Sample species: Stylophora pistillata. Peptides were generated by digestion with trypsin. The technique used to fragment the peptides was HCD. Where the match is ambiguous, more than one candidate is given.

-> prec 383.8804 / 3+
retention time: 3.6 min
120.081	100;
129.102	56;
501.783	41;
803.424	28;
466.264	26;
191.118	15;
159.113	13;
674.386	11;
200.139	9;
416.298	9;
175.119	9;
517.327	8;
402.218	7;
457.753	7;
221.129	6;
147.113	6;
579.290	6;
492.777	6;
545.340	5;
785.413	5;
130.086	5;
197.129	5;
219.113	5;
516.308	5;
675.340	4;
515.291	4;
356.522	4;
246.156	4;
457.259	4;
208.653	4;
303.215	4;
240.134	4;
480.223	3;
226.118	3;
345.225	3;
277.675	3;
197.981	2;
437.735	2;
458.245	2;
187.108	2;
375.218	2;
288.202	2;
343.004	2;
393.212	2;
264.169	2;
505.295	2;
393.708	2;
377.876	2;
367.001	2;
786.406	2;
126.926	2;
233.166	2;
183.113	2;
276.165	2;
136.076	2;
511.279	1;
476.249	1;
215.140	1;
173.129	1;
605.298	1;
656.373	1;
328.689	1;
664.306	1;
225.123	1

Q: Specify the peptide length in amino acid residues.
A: The peptide has 9 residues.

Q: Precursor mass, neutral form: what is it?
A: Subtract 1.00728 from the m/z and multiply the result by 3: 1148.619 Da.

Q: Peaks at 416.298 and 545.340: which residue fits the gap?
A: The peaks are 129.042 apart, matching glutamate (E) with residue mass 129.043.

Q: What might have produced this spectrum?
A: FAKEEELRK
Confidence: 99%

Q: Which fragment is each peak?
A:
mz,ion
147.113,y1
303.215,y2
416.298,y3
208.653,y3^2+
545.340,y4
674.386,y5
803.424,y6
402.218,y6^2+
466.264,y7^2+
501.783,y8^2+
219.113,b2
476.249,b4
605.298,b5
129.102,y1-H2O
130.086,y1-NH3
200.139,y3-NH3^2+
264.169,y4-H2O^2+
656.373,y5-H2O
328.689,y5-H2O^2+
785.413,y6-H2O
786.406,y6-NH3
393.212,y6-H2O^2+
457.259,y7-H2O^2+
457.753,y7-NH3^2+
492.777,y8-H2O^2+
458.245,b4-H2O
191.118,a2
377.876,parent-H2O^3+
120.081,F immonium

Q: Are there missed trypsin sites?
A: Missed cleavages: 2; C-terminal to K3 and R8.

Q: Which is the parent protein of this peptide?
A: Myosin heavy chain, striated muscle (AWC38_SpisGene5058, A0A2B4SM05), residues 850 to 858.

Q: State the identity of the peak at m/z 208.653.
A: The ion y3^2+ gives the peak at m/z 208.653; it corresponds to the last 3 residues (LRK), charge 2+.